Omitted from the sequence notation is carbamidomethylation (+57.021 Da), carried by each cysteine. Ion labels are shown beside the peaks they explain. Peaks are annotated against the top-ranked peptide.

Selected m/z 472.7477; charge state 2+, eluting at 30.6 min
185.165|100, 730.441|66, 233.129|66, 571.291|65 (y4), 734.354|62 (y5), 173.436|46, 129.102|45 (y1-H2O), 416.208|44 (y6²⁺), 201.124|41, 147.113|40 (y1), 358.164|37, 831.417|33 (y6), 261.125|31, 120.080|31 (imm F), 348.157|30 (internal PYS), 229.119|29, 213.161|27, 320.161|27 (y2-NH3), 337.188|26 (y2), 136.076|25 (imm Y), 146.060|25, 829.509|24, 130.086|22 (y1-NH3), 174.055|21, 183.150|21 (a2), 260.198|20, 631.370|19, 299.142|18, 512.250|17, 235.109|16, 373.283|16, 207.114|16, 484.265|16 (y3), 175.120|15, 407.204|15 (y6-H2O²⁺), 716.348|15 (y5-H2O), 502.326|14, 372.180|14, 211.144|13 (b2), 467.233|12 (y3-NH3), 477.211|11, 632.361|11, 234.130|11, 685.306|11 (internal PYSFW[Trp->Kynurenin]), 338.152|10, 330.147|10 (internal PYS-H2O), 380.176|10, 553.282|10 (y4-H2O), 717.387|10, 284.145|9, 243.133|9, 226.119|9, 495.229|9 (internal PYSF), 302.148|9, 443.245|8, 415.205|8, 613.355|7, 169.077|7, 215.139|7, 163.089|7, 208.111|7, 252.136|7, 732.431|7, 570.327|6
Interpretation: LPYSFW[Trp->Kynurenin]K
ID confidence: 90%
Molecular formula: C48H65N9O11
Monoisotopic mass: 943.4804 Da
Precursor error: +0.5 ppm
Intensity explained: 41%
Cleavages seen: 6 of 6
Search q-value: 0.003
From protein: YARHG domain-containing protein (HMPREF0397_1238, D5RDF3)
Precursor neutral mass: 943.481 Da
Order taken from the database: none

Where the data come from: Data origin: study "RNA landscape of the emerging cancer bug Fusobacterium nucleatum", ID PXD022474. Taxonomy: Fusobacterium nucleatum subsp. nucleatum ATCC 23726. Protein cleavage by trypsin. Mass spectrometer: Orbitrap Fusion. Fragmentation method: HCD.